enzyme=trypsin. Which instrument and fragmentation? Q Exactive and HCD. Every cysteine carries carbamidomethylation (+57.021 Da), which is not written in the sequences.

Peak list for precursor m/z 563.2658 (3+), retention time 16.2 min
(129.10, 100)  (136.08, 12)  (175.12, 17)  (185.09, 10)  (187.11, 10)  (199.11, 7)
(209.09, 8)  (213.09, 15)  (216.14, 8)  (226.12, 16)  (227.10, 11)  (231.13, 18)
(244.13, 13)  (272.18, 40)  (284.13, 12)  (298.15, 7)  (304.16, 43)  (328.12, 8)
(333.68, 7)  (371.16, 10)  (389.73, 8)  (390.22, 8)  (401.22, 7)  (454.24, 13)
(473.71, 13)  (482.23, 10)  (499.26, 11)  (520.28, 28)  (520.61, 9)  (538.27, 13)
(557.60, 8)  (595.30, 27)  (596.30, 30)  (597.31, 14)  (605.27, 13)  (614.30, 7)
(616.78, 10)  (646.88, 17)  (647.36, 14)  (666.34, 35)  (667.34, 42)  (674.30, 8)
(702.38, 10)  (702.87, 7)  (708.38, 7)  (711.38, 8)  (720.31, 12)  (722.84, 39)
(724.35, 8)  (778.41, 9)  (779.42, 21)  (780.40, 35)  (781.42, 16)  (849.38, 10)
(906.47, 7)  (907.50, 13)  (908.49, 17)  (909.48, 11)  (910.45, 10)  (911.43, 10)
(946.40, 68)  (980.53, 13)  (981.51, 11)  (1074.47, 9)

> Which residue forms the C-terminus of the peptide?
That is arginine (R).

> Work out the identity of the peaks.
  946.40 y7
  304.16 y2
  722.84 y12^2+
  175.12 y1
  226.12 b2-18
  605.27 y4
  473.71 y7^2+
  244.13 b2
  284.13 internal PDA
  720.31 y5
  227.10 b2-17
  616.78 y10^2+
  371.16 internal PDAS
  1074.47 y8
  674.30 y11^2+
  216.14 a2
  724.35 b7-18
  328.12 internal DPD

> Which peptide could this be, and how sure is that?
KDPDASKPEDWDER (secure, 99%)

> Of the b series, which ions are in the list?
b2.

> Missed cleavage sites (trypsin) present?
Missed after K1; count 1.

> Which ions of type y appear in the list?
y1, y2, y4, y5, y7, y8, y10, y11 and y12.

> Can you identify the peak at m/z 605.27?
At m/z 605.27 the ion is y4, which denotes the last 4 residues (WDER), charge 1+.